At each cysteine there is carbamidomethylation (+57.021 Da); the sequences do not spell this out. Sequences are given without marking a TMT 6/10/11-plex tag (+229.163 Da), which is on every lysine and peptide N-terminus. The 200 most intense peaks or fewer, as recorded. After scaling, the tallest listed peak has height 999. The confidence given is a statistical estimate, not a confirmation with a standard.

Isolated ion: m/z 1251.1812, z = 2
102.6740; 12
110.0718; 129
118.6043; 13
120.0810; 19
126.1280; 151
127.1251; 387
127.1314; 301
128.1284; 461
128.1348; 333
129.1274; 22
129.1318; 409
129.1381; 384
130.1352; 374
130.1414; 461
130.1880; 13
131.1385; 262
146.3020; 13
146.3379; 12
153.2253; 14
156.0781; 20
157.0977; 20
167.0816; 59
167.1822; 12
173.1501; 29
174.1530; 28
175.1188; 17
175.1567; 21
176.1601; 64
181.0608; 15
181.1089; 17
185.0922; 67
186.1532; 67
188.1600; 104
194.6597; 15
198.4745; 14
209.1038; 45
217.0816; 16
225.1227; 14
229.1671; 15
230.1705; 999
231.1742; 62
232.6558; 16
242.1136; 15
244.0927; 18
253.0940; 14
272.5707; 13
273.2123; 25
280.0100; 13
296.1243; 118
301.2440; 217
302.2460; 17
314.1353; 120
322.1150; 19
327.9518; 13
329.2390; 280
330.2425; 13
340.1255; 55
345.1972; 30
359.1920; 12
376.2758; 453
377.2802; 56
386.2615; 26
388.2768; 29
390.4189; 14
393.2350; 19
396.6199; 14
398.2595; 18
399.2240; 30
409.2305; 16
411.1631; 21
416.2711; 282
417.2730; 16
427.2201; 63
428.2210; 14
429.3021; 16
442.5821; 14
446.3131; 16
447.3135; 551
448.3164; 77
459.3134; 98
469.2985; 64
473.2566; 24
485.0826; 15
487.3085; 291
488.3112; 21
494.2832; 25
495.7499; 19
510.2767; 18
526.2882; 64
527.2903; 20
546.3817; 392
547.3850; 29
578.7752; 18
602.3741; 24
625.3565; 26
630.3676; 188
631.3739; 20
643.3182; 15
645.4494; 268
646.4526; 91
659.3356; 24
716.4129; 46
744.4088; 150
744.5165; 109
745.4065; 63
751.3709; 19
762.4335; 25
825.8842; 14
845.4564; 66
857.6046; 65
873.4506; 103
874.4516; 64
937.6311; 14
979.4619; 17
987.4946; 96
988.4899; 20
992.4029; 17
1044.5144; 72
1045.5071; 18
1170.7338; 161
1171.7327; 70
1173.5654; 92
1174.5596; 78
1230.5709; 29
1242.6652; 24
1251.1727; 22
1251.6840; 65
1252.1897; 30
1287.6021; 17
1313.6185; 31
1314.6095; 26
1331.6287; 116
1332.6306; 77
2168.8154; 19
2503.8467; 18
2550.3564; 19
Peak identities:
tag reporter 126.1280
tag reporter 127.1251
tag reporter 127.1314
tag reporter 128.1284
tag reporter 128.1348
tag reporter 129.1274
tag reporter 129.1318
tag reporter 129.1381
tag reporter 130.1352
tag reporter 130.1414
tag reporter 131.1385
int PS-CO 157.0977
int PS-H2O 167.0816
int PS 185.0922
int SE 217.0816
intact tag 230.1705
intact tag M+1 231.1742
int NE 244.0927
int PSE-H2O 296.1243
a1 301.2440
a1 M+1 302.2460
int PSE 314.1353
b1 329.2390
b1 M+1 330.2425
y1 376.2758
y1 M+1 377.2802
a2 388.2768
b2-H2O 398.2595
b2 416.2711
b2 M+1 417.2730
int PSEI 427.2201
int PSEI M+1 428.2210
y2-H2O 429.3021
y2 447.3135
y2 M+1 448.3164
a3 459.3134
b3-H2O 469.2985
b3 487.3085
b3 M+1 488.3112
int PSEIV 526.2882
int PSEIV M+1 527.2903
y3 546.3817
y3 M+1 547.3850
a4 602.3741
int PSEIVV 625.3565
b4 630.3676
b4 M+1 631.3739
y4 645.4494
y4 M+1 646.4526
a5 716.4129
b5 744.4088
y5 744.5165
b5 M+1 745.4065
a6 845.4564
y6 857.6046
b6 873.4506
b6 M+1 874.4516
b7 987.4946
b7 M+1 988.4899
b8 1044.5144
y9 1170.7338
y9 M+1 1171.7327
b9 1173.5654
b9 M+1 1174.5596
b10 1230.5709
p-NH3^2+ 1242.6652
p^2+ 1251.1727
b11-H2O 1313.6185
b11 1331.6287
b11 M+1 1332.6306
Match: VSAE(me)NENGEGTPSEIVVVAK (90%)
Bond coverage: 17 of 19
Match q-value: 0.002
Taxon: Mus musculus
Measured neutral mass: 2500.348 Da

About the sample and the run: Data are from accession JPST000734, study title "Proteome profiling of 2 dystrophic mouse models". The material is from Mus musculus. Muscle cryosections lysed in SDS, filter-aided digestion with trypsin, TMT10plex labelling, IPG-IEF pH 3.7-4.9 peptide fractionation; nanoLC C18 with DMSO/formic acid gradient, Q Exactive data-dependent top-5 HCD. Sample conditions: strain: C57BL/6 background; material: tibialis anterior muscle; health: mixed: healthy and Duchenne muscular dystrophy models; time: 16 weeks of age; multiplexed genotypes: wild type, mdx, mdx52 (3 mice each); fraction: IEF fraction 35. For digestion, trypsin was used. MS/MS on Q Exactive, fragmentation by HCD.